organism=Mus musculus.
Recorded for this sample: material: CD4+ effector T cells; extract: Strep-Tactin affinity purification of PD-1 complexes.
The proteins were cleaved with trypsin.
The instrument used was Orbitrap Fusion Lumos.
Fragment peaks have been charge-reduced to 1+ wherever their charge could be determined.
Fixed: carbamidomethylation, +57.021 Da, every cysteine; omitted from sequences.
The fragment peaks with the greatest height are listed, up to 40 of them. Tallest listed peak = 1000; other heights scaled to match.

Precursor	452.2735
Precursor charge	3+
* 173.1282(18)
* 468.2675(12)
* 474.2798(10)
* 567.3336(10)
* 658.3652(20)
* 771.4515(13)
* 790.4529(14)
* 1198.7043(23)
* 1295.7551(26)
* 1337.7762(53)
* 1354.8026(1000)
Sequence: RAVFPSIVGRPR, probable
Modifications: none | Calculated monoisotopic mass: 1353.7993 Da | Precursor mass error: -0.5 ppm | Cleavages seen: 4 of 11 | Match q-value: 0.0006 | Precursor neutral mass: 1353.799 Da
Fragment ions:
  1198.7043 y11
  474.2798 b4
  658.3652 b6
  771.4515 b7
  468.2675 y4-17
  567.3336 y5-17
  1354.8026 parent